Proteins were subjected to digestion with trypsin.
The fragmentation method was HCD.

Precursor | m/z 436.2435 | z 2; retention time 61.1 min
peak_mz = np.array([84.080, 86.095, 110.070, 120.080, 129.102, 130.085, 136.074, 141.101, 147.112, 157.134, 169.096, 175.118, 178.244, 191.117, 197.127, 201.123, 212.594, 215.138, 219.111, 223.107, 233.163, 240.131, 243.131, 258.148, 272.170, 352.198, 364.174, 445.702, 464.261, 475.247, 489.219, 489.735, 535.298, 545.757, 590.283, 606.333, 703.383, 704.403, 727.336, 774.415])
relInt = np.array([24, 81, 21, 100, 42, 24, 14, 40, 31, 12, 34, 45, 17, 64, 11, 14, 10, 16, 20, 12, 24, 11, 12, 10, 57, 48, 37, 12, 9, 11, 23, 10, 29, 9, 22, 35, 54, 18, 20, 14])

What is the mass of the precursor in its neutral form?
Subtract 1.00728 from the m/z and multiply the result by 2: 870.472 Da.

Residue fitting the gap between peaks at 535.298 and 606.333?
The step is 71.035; alanine (A) has residue mass 71.037 and matches it.

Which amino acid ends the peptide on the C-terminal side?
Arginine, written R.

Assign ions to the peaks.
imm(F) at 120.080, a2 at 141.101, b2 at 169.096, y1 at 175.118, y7(2+) at 352.198, y4 at 464.261, y5 at 535.298, y6 at 606.333, y7 at 703.383, y8 at 774.415

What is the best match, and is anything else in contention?
PAPAAAFAR
Reliability: firm, 99%

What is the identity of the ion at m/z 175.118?
The peak at m/z 175.118 is the ion y1, which here means the last residue (R), charge 1+.

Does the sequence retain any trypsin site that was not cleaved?
No site was missed.

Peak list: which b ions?
b2.

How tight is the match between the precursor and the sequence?
Referenced to the computed m/z of 436.2429, the error is +1.4 ppm.